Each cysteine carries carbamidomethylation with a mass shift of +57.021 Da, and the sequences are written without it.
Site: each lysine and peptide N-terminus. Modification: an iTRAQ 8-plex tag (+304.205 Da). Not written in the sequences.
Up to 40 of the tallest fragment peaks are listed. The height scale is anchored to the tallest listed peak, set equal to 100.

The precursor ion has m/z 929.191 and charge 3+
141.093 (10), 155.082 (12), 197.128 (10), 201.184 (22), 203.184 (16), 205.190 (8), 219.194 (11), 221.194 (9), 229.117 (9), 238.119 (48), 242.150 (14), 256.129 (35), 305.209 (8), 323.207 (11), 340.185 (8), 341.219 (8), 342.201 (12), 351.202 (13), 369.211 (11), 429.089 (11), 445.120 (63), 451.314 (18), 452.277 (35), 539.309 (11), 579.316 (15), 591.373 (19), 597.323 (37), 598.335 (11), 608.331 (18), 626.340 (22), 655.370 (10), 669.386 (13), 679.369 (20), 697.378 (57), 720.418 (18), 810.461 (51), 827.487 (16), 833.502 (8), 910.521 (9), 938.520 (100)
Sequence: FSSALQPGTLLDLLQIEGM(+15.99)K
Estimated probability: 0.90
Mods: oxidation on M19; Share of listed intensity explained: 73%; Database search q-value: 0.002; Protein match: Vacuolar protein sorting 37C (Yeast) (Predicted) (Vps37c, M0R461); Position in protein: 91-110; Measured neutral mass: 2784.551 Da; Order not fixed by the main ion series: P7-E17, G18-M19
What each peak is: [(451.314, "y1 +K"), (655.370, "y3 +GM(+15.99)"), (452.277, "b1 +F"), (539.309, "b2 +S"), (626.340, "b3 +S"), (697.378, "b4 +A"), (810.461, "b5 +L"), (938.520, "b6 +Q"), (591.373, "y3-CH4SO"), (720.418, "y4-CH4SO"), (833.502, "y5-CH4SO"), (608.331, "b3-H2O"), (679.369, "b4-H2O"), (669.386, "a4"), (910.521, "a6"), (155.082, "internal-PG"), (229.117, "internal-LD"), (238.119, "internal-PGT-H2O"), (242.150, "internal-LQ"), (256.129, "internal-PGT"), (342.201, "internal-LLD"), (369.211, "internal-PGTL"), (597.323, "internal-PGTLLD"), (305.209, "whole tag"), (598.335, "internal-PGTLLD iso1")]

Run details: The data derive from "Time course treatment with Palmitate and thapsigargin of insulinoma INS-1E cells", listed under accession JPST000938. The material is from Rattus rattus. The sample: material: INS-1E insulinoma cells; strain: INS-1E. The proteins were cleaved with trypsin. Setup: LTQ Orbitrap Velos, HCD.